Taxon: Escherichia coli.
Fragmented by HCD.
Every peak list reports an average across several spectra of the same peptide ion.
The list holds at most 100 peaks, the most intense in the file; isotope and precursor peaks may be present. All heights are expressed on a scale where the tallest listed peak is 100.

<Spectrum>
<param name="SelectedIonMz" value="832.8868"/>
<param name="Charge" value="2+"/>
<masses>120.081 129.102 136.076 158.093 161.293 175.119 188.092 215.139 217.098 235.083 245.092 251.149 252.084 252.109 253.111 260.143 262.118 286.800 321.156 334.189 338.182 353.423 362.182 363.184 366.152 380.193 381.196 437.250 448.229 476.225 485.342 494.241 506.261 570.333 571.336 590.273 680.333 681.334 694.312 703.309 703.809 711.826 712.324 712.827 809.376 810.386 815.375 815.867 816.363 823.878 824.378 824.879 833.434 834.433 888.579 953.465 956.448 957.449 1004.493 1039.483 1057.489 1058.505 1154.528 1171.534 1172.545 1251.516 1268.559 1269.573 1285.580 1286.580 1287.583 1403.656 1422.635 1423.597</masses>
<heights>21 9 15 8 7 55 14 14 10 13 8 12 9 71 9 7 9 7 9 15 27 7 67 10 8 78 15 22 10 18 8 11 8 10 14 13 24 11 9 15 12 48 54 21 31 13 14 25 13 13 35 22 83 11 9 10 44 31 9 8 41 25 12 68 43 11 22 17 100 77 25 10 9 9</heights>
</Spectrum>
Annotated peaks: y10 at 1285.58, b3 at 380.19, y10 iso1 at 1286.58, int HN at 252.11, y9 at 1171.53, b3-H2O at 362.18, y1 at 175.12, y11^2 iso1 at 712.32, y11^2 at 711.83, y7 at 956.45, y9 iso1 at 1172.55, y8 at 1057.49, p-NH3^2 at 824.38, y6 at 809.38, y7 iso1 at 957.45, y2 at 338.18, y10 iso2 at 1287.58, y8 iso1 at 1058.51, y5 at 680.33, p-NH3^2 iso1 at 824.88, y10-NH3 at 1268.56, y3 at 437.25, y11^2 iso2 at 712.83, imm. F at 120.08, b4-H2O at 476.23, y10-NH3 iso1 at 1269.57, imm. Y at 136.08, b3 iso1 at 381.20, y11-NH3^2 at 703.31, a2 at 215.14, y6 iso1 at 810.39, p-H2O^2 at 823.88, b5-H2O at 590.27, y9-NH3 at 1154.53, int LH at 251.15, y11-NH3^2 iso1 at 703.81, y5 iso1 at 681.33, b4 at 494.24, b3-H2O iso1 at 363.18, y11 at 1422.64, int HN iso1 at 253.11, y2-NH3 at 321.16, int HNN at 366.15, y1-NH3 at 158.09, y8-H2O at 1039.48
Ranking:
1. ELHNNTFENEVYR, probability 99%
Protein match: Autoinducer-2 kinase (lsrK, P77432); Taxon: Escherichia coli; Order not fixed by the main ion series: E1-L2, N9-E10